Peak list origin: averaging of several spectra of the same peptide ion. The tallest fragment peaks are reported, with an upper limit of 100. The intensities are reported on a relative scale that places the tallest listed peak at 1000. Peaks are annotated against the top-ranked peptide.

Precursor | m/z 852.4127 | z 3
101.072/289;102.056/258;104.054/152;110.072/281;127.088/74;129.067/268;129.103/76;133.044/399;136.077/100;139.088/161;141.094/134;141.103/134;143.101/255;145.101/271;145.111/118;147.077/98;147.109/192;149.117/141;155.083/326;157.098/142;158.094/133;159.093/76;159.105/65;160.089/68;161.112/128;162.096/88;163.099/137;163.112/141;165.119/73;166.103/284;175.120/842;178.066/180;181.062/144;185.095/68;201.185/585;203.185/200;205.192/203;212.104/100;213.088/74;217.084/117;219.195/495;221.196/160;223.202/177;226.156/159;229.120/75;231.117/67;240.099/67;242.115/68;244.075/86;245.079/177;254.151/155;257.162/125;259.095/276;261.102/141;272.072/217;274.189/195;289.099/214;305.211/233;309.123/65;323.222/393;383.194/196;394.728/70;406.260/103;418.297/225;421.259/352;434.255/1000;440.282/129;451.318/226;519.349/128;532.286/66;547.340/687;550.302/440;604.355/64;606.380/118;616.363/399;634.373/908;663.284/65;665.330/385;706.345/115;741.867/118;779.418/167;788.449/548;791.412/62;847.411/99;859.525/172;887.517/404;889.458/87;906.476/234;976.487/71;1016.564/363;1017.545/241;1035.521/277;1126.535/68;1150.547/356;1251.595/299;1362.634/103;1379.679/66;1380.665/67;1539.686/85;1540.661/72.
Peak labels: 175.120 is y(1) +R, 274.189 is y(2) +V, 421.259 is y(3) +F, 550.302 is y(4) +E, 665.330 is y(5) +D, 906.476 is y(7) +QL, 1035.521 is y(8) +E, 1150.547 is y(9) +D, 1251.595 is y(10) +T, 1539.686 is y(12) +C[+57.0215]Q, 434.255 is b(1) +[+304.2054]-E, 547.340 is b(2) +I, 634.373 is b(3) +S, 788.449 is b(5) +PG, 887.517 is b(6) +V, 1016.564 is b(7) +E, 158.094 is y(1)-NH3, 257.162 is y(2)-NH3, 532.286 is y(4)-H2O, 1362.634 is y(11)-NH3, 616.363 is b(3)-H2O, 406.260 is a(1), 519.349 is a(2), 606.380 is a(3), 859.525 is a(6), 127.088 is internal-PG-CO, 129.103 is internal-GV-CO, 155.083 is internal-PG, 157.098 is internal-GV, 185.095 is internal-SP, 217.084 is internal-TD, 229.120 is internal-VE, 242.115 is internal-SPG, 245.079 is internal-DE, 254.151 is internal-PGV, 261.102 is internal-C[+57.0215]Q-CO, 289.099 is internal-C[+57.0215]Q, 383.194 is internal-PGVE, 101.072 is Imm-Q, 102.056 is Imm-E, 133.044 is Imm-C(cam), 305.211 is cleaved tag
Candidate: [+304.2054]-EISPGVEC[+57.0215]QTDEQLDEFVR
Certainty: high
Modifications: an iTRAQ 8-plex tag on the N-terminus and carbamidomethylation on C8 | Bond coverage: 15 of 18 | From protein: Oxygen-dependent choline dehydrogenase (betA, P17444) | Organism: Escherichia coli

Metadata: The sample was sourced from Escherichia coli. Fragmentation | HCD.